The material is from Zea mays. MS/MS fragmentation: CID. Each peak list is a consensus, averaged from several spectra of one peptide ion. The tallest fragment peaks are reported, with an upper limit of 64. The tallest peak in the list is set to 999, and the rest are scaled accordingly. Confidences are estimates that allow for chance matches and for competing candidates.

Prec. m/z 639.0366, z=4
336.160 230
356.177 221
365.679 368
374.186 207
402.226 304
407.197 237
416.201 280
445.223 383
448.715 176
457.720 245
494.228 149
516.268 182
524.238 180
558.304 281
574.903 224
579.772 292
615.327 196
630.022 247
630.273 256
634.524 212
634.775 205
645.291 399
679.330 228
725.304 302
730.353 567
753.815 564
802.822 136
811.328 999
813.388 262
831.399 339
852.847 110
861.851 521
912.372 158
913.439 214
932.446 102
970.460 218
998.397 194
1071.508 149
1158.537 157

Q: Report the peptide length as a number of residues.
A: 24 residues.

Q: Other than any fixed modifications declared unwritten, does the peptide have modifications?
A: Yes, it bears deamidation on N10 and carbamidomethylation on C12.

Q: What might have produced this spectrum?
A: HVHALGDTTN[+0.9840]GC[+57.0215]MSTGPHYNPASK (0.99)

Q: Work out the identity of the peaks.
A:
b3-H2O 356.18
b7++ 365.68
b3 374.19
y4 402.23
b8-H2O++ 407.20
b8++ 416.20
b4 445.22
b9-H2O++ 457.72
y5 516.27
b10++ 524.24
b5 558.30
y16+++ 574.90
y11++ 579.77
b6 615.33
precursor-H2O++++ 634.52
precursor-NH3++++ 634.78
y12++ 645.29
y6 679.33
y13++ 725.30
b7 730.35
y14++ 753.82
y15-NH3++ 802.82
y15++ 811.33
b8-H2O 813.39
b8 831.40
y16-H2O++ 852.85
y16++ 861.85
y17++ 912.37
y8 913.44
b9 932.45
y9 970.46
y19++ 998.40
y10 1071.51
y11 1158.54

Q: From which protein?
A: Superoxide dismutase [Cu-Zn] 4A (SODCC.3, P23345), residues 45 to 68 (other genes whose proteins hold it: 1).